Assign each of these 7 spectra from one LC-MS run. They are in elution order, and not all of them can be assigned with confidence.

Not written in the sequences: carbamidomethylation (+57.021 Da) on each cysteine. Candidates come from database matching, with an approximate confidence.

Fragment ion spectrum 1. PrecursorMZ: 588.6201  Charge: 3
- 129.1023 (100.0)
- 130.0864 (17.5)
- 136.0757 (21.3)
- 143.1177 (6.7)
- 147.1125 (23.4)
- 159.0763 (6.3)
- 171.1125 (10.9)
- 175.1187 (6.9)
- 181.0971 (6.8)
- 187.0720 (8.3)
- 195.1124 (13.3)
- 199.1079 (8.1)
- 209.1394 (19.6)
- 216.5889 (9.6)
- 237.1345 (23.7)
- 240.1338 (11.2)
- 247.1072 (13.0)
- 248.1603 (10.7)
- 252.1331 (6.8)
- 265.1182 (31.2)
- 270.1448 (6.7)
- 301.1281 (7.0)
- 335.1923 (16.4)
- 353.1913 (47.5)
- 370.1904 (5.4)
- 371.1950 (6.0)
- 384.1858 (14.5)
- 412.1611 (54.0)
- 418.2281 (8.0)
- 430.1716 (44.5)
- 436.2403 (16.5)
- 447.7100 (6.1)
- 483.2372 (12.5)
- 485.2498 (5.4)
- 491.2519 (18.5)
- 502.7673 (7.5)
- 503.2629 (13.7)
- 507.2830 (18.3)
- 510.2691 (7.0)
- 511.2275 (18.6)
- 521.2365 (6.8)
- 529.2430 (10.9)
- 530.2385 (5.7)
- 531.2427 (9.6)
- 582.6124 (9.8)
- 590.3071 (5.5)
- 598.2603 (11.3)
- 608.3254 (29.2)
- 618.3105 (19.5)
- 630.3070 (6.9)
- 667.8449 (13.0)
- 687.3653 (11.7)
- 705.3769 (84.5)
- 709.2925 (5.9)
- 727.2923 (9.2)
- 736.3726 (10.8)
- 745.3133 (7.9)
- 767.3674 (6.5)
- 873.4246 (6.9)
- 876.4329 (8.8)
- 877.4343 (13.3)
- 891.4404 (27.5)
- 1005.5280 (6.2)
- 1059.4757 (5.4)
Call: EYHVSEKGEPTATSTK
Estimated probability: 99%
Fragment matches:
129.10 → y1-H2O+
130.09 → y1-NH3+
136.08 → Y immonium
147.11 → y1+
159.08 → internal GE-CO
171.11 → internal PT-CO
181.10 → internal PT-H2O
187.07 → internal GE
199.11 → internal PT
209.14 → internal HV-CO
237.13 → internal HV
248.16 → y2+
252.13 → internal PTA-H2O
265.12 → a2+
270.14 → internal PTA
301.13 → internal YH
335.19 → y3+
353.19 → y7++
371.20 → internal PTAT
412.16 → b3-H2O+
418.23 → y4-H2O+
430.17 → b3+
436.24 → y4+
491.25 → y14+++
507.28 → y5+
510.27 → y10++
511.23 → b4-H2O+
521.24 → b9-H2O++
529.24 → b4+
530.24 → b9++
582.61 → precursor-H2O+++
590.31 → y6-H2O+
598.26 → b5-H2O+
608.33 → y6+
618.31 → y12++
667.84 → y13++
687.37 → y7-H2O+
705.38 → y7+
736.37 → y14++
745.31 → b6+
891.44 → y9+
1059.48 → b9+

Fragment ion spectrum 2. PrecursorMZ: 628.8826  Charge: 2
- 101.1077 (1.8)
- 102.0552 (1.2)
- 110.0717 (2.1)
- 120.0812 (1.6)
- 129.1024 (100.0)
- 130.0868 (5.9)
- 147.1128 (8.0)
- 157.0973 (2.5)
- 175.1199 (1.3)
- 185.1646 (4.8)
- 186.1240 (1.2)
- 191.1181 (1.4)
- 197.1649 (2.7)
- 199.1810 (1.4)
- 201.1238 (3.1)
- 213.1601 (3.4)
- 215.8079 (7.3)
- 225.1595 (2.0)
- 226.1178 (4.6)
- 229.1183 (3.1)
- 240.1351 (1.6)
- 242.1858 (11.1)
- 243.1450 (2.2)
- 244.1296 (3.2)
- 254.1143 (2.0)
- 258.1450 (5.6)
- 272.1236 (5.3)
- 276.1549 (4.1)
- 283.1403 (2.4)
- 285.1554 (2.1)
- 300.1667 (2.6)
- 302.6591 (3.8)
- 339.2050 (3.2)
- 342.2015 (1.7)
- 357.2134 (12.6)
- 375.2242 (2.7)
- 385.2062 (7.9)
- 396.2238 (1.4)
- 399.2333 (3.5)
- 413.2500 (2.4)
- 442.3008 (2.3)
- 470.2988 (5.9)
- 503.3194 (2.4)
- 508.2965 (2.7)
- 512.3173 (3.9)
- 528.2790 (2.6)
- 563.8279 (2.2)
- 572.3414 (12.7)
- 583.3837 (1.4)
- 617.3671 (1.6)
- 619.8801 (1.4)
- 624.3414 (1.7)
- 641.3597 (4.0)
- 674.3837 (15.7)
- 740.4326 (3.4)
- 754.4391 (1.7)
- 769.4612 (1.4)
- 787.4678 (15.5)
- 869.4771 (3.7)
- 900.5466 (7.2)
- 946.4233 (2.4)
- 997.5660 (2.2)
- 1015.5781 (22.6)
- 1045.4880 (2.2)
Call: IKDILGNKVEK
Estimated probability: 99%
Fragment matches:
101.11 → K immonium
102.06 → E immonium
129.10 → y1-H2O+
130.09 → y1-NH3+
147.11 → y1+
201.12 → internal DI-CO
225.16 → b2-NH3+
229.12 → internal DI
242.19 → b2+
243.15 → internal NK
244.13 → internal KD
258.15 → y2-H2O+
276.15 → y2+
285.16 → internal LGN
300.17 → internal GNK
339.21 → b3-H2O+
342.20 → internal DIL
357.21 → b3+
375.22 → y3+
399.23 → internal GNKV
413.25 → internal LGNK
442.30 → a4+
470.30 → b4+
503.32 → y4+
508.30 → y9++
563.83 → y10-NH3++
572.34 → y10++
583.38 → b5+
617.37 → y5+
619.88 → precursor-H2O++
674.38 → y6+
754.44 → b7+
769.46 → y7-H2O+
787.47 → y7+
900.55 → y8+
997.57 → y9-H2O+
1015.58 → y9+

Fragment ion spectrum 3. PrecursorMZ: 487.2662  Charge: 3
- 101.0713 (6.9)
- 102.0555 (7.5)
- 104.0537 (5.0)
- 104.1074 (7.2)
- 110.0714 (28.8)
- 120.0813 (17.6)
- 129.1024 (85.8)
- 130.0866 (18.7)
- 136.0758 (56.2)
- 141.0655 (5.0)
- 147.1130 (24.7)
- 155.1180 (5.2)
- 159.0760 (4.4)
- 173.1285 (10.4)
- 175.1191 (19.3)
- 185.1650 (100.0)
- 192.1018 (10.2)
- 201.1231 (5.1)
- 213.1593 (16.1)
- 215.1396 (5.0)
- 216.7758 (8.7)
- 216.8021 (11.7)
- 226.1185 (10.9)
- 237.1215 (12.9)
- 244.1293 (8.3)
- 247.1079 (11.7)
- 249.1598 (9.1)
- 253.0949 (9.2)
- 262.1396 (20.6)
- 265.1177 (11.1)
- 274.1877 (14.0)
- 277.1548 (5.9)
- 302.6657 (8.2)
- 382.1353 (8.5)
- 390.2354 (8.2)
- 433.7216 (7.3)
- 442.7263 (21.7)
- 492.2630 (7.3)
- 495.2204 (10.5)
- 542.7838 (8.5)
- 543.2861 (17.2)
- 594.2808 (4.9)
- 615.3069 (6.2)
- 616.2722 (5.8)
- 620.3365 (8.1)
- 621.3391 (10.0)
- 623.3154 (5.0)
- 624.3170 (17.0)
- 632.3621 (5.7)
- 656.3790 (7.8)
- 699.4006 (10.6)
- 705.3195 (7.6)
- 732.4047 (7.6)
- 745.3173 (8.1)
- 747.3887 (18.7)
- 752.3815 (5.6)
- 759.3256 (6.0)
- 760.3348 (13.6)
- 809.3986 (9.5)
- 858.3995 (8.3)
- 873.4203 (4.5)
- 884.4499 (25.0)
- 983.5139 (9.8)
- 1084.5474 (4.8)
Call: VIYTVHDEIKDK
Estimated probability: 99%
Fragment matches:
102.06 → E immonium
110.07 → H immonium
129.10 → y1-H2O+
130.09 → y1-NH3+
136.08 → Y immonium
147.11 → y1+
173.13 → internal TV-CO
185.17 → a2+
201.12 → internal TV
213.16 → b2+
237.12 → internal YT-CO
244.13 → y2-H2O+
247.11 → internal YT-H2O
249.16 → internal IY-CO
253.09 → internal HD
262.14 → y2+
265.12 → internal YT
277.15 → internal IY
382.14 → internal HDE
390.24 → y3+
433.72 → y7-H2O++
442.73 → y7++
492.26 → y8++
495.22 → internal HDEI
542.78 → y9++
615.31 → y10-H2O++
624.32 → y10++
632.36 → y5+
747.39 → y6+
884.45 → y7+
983.51 → y8+

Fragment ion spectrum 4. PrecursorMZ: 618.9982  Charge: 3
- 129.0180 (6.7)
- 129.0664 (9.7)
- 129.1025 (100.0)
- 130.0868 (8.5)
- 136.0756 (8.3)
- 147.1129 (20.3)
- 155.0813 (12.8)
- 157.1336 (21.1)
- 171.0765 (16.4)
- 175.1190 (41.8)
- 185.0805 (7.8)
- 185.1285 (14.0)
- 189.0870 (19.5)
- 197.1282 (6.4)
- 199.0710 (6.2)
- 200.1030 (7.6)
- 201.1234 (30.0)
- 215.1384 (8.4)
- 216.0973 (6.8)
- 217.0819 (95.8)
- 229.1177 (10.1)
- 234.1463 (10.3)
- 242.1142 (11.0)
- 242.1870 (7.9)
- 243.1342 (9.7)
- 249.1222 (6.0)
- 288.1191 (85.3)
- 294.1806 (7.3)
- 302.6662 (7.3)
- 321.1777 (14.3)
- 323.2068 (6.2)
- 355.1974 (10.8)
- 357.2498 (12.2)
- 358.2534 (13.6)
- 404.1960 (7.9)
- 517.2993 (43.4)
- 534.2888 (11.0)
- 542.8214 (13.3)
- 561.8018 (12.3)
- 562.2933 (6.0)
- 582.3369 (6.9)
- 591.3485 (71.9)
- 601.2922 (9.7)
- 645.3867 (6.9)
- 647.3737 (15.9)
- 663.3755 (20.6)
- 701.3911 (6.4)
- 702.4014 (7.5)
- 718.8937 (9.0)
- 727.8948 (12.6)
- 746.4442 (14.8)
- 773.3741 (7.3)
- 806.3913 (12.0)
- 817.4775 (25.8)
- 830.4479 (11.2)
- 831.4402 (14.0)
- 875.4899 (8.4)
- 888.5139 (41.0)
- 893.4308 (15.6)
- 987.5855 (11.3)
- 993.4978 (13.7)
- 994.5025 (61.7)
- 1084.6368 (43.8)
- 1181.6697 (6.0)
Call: TDALESGPPVAATKPVSSK
Estimated probability: 99%
Fragment matches:
129.10 → y1-H2O+
130.09 → y1-NH3+
147.11 → y1+
155.08 → internal GP
157.13 → internal AL-CO
185.13 → internal AL
189.09 → a2+
197.13 → internal PV
199.07 → b2-H2O+
215.14 → internal LE-CO
217.08 → b2+
234.15 → y2+
242.11 → internal SGP
243.13 → internal LE
288.12 → b3+
294.18 → internal PPV
321.18 → y3+
517.30 → y5+
542.82 → y11++
582.34 → y12-H2O++
591.35 → y12++
645.39 → y6+
663.38 → y14++
718.89 → y15-H2O++
727.89 → y15++
746.44 → y7+
817.48 → y8+
888.51 → y9+
987.59 → y10+
1084.64 → y11+

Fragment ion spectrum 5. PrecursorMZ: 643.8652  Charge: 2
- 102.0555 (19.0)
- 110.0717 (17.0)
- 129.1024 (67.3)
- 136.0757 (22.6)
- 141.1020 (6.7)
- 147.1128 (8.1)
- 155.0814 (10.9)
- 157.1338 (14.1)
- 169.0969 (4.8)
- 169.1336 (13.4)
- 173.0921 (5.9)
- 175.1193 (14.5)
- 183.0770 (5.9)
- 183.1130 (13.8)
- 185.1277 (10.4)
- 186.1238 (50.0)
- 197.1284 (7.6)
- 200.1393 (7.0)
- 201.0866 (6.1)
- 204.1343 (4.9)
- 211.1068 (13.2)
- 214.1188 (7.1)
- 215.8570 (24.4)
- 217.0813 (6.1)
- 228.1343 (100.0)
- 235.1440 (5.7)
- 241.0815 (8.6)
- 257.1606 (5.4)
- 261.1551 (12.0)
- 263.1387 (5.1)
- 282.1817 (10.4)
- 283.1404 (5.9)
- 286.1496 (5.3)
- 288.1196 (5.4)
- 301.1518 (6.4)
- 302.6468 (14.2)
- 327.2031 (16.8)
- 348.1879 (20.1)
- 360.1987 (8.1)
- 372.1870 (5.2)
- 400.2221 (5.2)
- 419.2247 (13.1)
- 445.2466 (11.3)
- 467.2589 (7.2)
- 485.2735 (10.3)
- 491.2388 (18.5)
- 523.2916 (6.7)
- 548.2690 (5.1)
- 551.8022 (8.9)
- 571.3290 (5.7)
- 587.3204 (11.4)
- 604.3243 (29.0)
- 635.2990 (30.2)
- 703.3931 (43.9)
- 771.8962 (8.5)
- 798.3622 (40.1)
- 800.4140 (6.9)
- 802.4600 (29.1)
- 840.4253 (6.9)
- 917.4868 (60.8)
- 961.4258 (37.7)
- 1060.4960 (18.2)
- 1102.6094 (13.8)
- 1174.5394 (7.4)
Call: LAGKDVVLMQGR
Estimated probability: 99%
Fragment matches:
157.13 → a2+
175.12 → y1+
185.13 → b2+
257.16 → internal AGK
301.15 → internal GKD
360.20 → y3+
372.19 → internal AGKD
400.22 → internal GKDV
467.26 → b5-H2O+
485.27 → b5+
491.24 → y4+
523.29 → y9++
551.80 → y10++
587.32 → y11++
604.32 → y5+
703.39 → y6+
802.46 → y7+
917.49 → y8+
1102.61 → y10+
Probable second peptide in the scan: INVYYSEASGGK (2+, m/z 644.31): y1+ 147.11, y2+ 204.13, b2+ 228.13, y3+ 261.16, b3+ 327.20, y4+ 348.19, y5+ 419.22, y6+ 548.27, y7+ 635.30, y8+ 798.36, y9+ 961.43, y10+ 1060.50, y11+ 1174.54

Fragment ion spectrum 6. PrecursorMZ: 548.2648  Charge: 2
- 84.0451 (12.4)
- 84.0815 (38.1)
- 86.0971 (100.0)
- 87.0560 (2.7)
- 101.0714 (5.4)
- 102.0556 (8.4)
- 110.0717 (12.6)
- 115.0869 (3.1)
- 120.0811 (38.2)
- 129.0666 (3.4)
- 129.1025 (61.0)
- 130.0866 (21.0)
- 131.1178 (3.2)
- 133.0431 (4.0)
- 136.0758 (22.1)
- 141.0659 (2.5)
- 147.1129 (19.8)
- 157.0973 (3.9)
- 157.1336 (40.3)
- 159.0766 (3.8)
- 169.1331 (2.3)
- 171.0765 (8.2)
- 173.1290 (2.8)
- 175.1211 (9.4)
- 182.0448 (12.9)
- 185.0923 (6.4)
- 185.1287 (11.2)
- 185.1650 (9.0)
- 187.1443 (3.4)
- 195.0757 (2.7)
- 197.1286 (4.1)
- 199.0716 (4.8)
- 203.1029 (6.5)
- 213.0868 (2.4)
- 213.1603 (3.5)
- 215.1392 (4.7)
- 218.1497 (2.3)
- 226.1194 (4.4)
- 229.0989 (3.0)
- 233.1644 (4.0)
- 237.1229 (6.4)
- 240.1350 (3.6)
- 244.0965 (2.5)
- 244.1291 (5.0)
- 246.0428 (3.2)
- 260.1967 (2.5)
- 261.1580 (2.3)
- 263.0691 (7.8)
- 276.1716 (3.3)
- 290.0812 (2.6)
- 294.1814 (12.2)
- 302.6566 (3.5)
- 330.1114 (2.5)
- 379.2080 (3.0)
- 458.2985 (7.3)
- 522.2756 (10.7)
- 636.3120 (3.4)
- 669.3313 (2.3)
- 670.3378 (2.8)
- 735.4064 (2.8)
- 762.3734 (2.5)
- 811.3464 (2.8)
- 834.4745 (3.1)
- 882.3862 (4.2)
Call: QM[Oxidation]AIAADFGR
Estimated probability: 80%
Fragment matches:
84.05 → Q-NH3 immonium
86.10 → L/I immonium
101.07 → a1+
120.08 → F immonium
175.12 → y1+
330.11 → b3-NH3+
379.21 → y3+
636.31 → y6+

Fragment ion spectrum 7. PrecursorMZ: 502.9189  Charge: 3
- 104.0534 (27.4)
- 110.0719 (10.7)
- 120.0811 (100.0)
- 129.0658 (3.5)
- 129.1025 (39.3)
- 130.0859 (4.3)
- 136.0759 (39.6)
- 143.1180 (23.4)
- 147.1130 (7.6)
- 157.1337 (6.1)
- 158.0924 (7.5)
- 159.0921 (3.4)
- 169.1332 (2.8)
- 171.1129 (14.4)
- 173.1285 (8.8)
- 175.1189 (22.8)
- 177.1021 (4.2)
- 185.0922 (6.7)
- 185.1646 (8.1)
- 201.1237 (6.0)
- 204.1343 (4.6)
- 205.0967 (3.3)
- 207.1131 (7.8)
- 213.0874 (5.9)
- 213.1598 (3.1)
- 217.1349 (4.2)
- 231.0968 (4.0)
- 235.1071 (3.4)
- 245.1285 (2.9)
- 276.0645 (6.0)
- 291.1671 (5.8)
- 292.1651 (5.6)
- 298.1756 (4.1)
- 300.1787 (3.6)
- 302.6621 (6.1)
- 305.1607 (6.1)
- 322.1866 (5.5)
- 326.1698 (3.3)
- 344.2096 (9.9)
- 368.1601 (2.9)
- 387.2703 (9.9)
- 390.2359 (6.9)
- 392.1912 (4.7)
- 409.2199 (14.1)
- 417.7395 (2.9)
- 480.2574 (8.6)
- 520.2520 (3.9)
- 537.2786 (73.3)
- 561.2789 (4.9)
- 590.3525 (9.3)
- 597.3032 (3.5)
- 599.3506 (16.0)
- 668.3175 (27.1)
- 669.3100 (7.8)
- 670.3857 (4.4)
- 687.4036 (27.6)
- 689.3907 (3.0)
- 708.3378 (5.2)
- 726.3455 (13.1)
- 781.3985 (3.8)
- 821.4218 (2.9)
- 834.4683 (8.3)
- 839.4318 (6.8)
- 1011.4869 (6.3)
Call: FGYKTEIMGASFR
Estimated probability: 99%
Fragment matches:
104.05 → M immonium
120.08 → F immonium
129.07 → internal GA
136.08 → Y immonium
158.09 → y1-NH3+
175.12 → y1+
177.10 → a2+
205.10 → b2+
207.11 → internal SF-CO
213.09 → internal TE-H2O
231.10 → internal TE
235.11 → internal SF
292.17 → internal YK
305.16 → y2-NH3+
322.19 → y2+
368.16 → b3+
392.19 → y3-NH3+
409.22 → y3+
480.26 → y4+
520.25 → y5-NH3+
537.28 → y5+
597.30 → b5+
668.32 → y6+
708.34 → b6-H2O+
726.35 → b6+
781.40 → y7+
821.42 → b7-H2O+
839.43 → b7+
1011.49 → y9+

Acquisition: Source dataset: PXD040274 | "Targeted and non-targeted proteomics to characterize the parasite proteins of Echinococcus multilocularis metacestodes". The sample was taken from Echinococcus multilocularis. Conditions of this sample: material: metacestode vesicle tissue; method: nanoLC C18, Q Exactive, data-dependent label-free. Proteins were digested with trypsin. Tandem mass spectra were obtained by HCD.